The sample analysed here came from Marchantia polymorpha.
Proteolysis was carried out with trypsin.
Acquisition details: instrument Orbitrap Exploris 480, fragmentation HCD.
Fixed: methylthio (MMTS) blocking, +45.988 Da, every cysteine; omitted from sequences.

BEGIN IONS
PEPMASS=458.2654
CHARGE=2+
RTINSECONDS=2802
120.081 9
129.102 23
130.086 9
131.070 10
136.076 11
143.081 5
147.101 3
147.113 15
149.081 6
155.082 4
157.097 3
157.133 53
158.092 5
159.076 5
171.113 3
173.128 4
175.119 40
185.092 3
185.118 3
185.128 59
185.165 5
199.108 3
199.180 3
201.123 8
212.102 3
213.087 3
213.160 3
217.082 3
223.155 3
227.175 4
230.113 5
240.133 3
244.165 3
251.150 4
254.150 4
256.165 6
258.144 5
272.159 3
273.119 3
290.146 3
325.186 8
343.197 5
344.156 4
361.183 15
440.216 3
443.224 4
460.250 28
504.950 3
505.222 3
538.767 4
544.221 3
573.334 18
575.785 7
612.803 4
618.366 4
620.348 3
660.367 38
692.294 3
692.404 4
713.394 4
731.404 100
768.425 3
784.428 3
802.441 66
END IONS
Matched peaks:
175.12: y1 +R
290.15: y2 +D
361.18: y3 +A
460.25: y4 +V
573.33: y5 +L
660.37: y6 +S
731.40: y7 +A
802.44: y8 +A
185.13: b2 +IA
256.17: b3 +A
343.20: b4 +S
158.09: y1-NH3
273.12: y2-NH3
344.16: y3-NH3
443.22: y4-NH3
713.39: y7-H2O
784.43: y8-H2O
325.19: b4-H2O
157.13: a2
143.08: int AA
159.08: int AS
171.11: int VA
173.13: int SL-CO
185.17: int LV-CO
201.12: int SL
212.10: int AAS-H2O
213.16: int LV
230.11: int AAS
254.15: int ASL-H2O
272.16: int ASL
Proposed sequence: IAASLVADR
Certainty: very high
Modifications: none
Chemical formula: C39H70N12O13
Theoretical neutral mass: 914.5185 Da
Precursor error: -2.5 ppm
Bonds covered: 8 of 8
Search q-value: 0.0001
Measured neutral mass: 914.516 Da